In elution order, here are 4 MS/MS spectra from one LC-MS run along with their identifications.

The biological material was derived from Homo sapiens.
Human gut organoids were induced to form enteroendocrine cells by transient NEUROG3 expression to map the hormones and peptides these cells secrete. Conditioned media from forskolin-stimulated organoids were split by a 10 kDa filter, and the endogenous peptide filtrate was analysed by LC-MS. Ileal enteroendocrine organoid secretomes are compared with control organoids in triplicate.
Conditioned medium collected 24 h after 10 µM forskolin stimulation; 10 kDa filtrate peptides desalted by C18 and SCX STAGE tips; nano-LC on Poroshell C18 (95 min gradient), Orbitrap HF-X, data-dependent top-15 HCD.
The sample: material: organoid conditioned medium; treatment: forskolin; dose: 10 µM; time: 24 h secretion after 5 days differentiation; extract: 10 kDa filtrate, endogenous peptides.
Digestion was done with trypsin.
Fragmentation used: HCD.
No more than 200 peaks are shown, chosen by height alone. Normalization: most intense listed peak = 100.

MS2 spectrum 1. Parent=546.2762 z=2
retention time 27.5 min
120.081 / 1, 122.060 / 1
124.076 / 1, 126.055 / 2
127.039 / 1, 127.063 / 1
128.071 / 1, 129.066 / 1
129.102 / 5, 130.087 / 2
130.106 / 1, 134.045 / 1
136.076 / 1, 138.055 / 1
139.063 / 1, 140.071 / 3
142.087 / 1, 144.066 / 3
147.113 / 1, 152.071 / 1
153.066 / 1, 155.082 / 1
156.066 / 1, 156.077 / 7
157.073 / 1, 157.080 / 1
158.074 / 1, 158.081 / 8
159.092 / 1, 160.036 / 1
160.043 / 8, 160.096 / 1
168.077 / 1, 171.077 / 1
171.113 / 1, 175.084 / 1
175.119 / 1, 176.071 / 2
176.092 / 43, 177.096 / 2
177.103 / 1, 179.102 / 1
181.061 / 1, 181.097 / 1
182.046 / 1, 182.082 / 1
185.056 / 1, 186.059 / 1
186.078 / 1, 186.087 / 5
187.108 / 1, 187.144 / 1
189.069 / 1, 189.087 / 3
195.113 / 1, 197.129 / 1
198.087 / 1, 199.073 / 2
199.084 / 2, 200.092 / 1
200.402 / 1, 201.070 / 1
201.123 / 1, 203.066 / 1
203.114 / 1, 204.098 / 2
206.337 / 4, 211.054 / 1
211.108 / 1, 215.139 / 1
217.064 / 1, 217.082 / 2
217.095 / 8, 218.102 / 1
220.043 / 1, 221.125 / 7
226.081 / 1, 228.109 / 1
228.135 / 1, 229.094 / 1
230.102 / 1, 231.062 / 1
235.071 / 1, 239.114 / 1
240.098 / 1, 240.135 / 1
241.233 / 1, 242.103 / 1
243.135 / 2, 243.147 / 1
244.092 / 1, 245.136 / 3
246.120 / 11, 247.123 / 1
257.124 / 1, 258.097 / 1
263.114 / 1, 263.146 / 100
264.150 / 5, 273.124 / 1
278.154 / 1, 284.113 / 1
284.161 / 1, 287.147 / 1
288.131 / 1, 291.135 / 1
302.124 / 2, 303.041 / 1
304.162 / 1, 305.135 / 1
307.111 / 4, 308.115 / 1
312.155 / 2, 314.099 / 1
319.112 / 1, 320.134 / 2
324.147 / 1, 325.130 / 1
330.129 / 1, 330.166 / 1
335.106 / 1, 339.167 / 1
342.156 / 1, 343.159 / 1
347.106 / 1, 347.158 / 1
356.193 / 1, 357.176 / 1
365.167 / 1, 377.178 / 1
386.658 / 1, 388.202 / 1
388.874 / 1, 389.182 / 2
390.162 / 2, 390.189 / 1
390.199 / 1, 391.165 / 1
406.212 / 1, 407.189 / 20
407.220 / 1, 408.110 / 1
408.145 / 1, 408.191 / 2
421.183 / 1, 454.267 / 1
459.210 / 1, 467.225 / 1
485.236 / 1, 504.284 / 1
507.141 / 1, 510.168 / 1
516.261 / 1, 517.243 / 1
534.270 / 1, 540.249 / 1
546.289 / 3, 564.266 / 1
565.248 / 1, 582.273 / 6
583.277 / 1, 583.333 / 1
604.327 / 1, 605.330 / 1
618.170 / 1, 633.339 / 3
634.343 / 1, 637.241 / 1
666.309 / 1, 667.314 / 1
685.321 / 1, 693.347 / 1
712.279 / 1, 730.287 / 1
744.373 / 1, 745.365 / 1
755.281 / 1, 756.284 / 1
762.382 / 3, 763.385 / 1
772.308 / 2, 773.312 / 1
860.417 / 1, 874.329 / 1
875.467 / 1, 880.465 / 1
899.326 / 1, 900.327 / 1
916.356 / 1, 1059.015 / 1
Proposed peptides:
- DTIEVQQMK (fairly confident, 90%)
Assigned peaks: 129.102: y1-18; 130.087: y1-17; 130.106: y1-18+i; 147.113: y1; 189.087: a2; 199.073: b2-18; 217.082: b2; 278.154: y2; 312.155: b3-18; 330.166: b3; 388.202: y3-18; 389.182: y3-17; 390.189: y3-17+i; 406.212: y3; 459.210: b4; 516.261: y4-18; 517.243: y4-17; 534.270: y4; 633.339: y5; 634.343: y5+i; 744.373: y6-18; 762.382: y6; 763.385: y6+i; 875.467: y7

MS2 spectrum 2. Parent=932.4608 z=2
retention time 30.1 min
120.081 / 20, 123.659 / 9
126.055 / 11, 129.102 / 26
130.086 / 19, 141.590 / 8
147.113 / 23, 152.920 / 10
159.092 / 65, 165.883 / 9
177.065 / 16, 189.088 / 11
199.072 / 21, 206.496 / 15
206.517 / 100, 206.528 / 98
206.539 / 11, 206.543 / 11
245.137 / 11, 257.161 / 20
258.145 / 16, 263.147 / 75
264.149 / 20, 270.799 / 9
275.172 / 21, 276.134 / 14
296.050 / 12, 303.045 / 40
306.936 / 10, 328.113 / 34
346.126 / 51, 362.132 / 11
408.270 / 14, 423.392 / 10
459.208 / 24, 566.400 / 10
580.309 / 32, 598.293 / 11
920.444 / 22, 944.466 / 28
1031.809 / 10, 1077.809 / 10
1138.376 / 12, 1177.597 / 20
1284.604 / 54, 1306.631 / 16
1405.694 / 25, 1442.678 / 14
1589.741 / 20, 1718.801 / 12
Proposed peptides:
- DTELVETRPAGDGTFQK (confident, 99%)
Assigned peaks: 120.081: imm. F; 129.102: y1-18; 130.086: y1-17; 147.113: y1; 189.088: a2; 199.072: b2-18; 257.161: y2-18; 258.145: y2-17; 275.172: y2; 276.134: int(FQ); 328.113: b3-18; 346.126: b3; 459.208: b4; 580.309: y5; 920.444: y9; 944.466: b8; 1177.597: y11; 1284.604: b12; 1306.631: y12; 1405.694: y13; 1442.678: b14; 1589.741: b15

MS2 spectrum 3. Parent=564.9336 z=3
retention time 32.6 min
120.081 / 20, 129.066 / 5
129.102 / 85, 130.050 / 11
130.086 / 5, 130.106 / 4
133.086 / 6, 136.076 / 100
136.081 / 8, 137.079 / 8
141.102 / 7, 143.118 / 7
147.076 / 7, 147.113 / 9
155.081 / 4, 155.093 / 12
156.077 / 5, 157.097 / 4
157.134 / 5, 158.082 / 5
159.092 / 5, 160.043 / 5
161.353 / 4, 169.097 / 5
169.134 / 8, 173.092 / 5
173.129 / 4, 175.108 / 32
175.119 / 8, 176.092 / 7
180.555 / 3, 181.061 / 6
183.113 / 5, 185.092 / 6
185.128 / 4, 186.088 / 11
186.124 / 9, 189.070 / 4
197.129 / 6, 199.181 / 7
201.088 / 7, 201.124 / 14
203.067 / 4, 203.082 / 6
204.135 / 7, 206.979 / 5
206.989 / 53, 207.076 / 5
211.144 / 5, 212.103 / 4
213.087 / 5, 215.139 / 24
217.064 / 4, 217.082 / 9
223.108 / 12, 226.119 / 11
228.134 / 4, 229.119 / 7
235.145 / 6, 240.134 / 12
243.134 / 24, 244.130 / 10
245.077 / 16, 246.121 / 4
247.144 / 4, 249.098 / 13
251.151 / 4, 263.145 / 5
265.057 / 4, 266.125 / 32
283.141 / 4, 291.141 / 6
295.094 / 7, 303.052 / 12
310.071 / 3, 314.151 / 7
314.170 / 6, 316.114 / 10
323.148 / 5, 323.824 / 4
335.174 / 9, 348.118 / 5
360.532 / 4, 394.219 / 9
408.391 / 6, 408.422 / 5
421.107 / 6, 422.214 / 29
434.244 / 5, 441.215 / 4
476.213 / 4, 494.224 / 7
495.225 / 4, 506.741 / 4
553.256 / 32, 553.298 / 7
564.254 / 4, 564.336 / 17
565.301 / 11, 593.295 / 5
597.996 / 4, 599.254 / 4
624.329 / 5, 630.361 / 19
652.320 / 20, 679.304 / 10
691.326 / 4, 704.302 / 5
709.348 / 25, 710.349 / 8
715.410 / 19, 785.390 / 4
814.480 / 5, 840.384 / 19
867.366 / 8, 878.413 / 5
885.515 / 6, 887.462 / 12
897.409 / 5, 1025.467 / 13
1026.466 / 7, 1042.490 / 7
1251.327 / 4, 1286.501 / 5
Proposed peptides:
- HQGVMVGMGQKDSYVG (confident, 99%)
Assigned peaks: 136.076: imm. Y; 137.079: imm. Y+i; 157.097: y2-18; 175.108: y2; 249.098: b2-17; 266.125: b2; 323.148: b3; 394.219: a4; 422.214: b4; 494.224: int(KDSY); 495.225: int(KDSY)+i; 553.256: b5; 624.329: a6; 652.320: b6; 709.348: b7; 710.349: b7+i; 840.384: b8; 897.409: b9; 1025.467: b10; 1026.466: b10+i

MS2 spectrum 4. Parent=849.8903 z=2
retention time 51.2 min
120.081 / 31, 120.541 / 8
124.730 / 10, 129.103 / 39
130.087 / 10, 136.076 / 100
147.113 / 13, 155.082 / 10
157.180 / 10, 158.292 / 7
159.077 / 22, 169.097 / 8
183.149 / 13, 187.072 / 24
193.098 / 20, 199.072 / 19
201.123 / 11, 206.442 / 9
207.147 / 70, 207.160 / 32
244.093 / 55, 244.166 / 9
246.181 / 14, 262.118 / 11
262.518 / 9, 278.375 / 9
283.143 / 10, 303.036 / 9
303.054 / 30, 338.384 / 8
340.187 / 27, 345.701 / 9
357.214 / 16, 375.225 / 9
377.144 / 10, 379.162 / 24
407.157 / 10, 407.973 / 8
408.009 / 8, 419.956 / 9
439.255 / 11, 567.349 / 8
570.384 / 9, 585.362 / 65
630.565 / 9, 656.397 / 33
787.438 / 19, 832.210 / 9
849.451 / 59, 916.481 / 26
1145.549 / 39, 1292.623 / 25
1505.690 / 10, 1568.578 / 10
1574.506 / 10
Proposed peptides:
- DAGYFNDEMAPIEVK (confident, 99%)
Assigned peaks: 120.081: imm. F; 129.103: y1-18; 130.087: y1-17; 136.076: imm. Y; 147.113: y1; 159.077: a2; 169.097: int(AP); 187.072: b2; 244.093: b3; 246.181: y2; 262.118: int(FN); 340.187: int(PIE); 357.214: y3-18; 375.225: y3; 377.144: int(FND); 379.162: a4; 407.157: b4; 439.255: int(PIEV); 567.349: y5-18; 585.362: y5; 656.397: y6; 787.438: y7; 916.481: y8; 1145.549: y10; 1292.623: y11